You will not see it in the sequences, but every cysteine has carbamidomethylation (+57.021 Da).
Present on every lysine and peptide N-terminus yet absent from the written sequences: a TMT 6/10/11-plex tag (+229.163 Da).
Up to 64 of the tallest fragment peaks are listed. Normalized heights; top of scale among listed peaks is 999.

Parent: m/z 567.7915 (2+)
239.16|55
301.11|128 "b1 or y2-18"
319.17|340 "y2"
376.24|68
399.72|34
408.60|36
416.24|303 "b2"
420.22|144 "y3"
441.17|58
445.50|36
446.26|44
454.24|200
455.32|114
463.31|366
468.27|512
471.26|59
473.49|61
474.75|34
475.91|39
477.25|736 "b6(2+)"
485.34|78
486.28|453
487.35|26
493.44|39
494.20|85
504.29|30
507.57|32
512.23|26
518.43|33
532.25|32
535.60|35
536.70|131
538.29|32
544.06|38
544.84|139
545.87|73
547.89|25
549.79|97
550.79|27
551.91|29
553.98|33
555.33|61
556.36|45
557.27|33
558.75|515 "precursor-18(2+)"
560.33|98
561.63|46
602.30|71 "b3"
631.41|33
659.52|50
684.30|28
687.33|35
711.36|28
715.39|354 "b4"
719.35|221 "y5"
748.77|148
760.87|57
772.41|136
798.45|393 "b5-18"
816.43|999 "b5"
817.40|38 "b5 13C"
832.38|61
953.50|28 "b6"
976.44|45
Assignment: ADWLTHY [secure]
Chemical formula: C51[13C]4H76N11[15N]O14 | Calculated monoisotopic mass: 1133.5708 Da | Precursor error: -2.1 ppm | Matched intensity: 51% | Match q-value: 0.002 | From protein: Asparagine synthetase [glutamine-hydrolyzing] (Asns, P49088) | Protein positions: 530-536 | Species: Rattus norvegicus | Observed mass: 1133.568 Da

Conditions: The sample originates from Rattus norvegicus. The proteins had been digested by trypsin. The measurements used Orbitrap Fusion Lumos as the mass spectrometer and CID for fragmentation. The fragment scans are low resolution (about ±0.5 m/z).